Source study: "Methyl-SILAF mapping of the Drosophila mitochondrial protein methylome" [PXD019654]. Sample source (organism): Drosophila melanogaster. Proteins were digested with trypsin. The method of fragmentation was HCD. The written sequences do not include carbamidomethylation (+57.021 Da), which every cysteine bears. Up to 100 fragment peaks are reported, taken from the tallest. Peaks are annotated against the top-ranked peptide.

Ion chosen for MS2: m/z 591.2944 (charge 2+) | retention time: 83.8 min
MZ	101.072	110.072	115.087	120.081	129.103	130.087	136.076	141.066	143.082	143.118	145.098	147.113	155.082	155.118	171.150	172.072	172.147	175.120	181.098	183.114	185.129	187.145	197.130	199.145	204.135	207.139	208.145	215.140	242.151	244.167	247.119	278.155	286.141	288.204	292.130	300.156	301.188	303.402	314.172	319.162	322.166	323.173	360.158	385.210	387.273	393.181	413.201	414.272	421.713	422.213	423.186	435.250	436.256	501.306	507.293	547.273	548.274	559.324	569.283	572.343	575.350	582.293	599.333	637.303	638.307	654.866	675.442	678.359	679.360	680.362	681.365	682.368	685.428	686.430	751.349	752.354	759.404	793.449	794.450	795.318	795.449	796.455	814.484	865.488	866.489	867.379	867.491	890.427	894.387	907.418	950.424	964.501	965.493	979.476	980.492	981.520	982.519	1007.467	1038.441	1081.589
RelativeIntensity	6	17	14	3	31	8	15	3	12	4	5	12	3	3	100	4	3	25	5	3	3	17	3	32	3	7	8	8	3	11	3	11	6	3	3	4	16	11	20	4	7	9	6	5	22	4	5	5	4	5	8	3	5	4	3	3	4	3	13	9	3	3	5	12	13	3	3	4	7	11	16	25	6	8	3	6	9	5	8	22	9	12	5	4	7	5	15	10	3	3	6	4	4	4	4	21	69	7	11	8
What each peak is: 175.120 is y1, 288.204 is y2, 387.273 is y3, 559.324 is y5, 759.404 is y7, 215.140 is b2, 423.186 is b4, 795.318 is b8, 894.387 is b9, 1007.467 is b10, 950.424 is y9-NH3, 197.130 is b2-H2O, 187.145 is a2, 979.476 is a10, 582.293 is precursor-H2O²⁺
Suggested sequence: TLADAEGDVLR + a sodium ion in place of a proton (+21.982 Da) (site open)
Confidence: 0.40
Competing matches: none of these (prob. 0.60)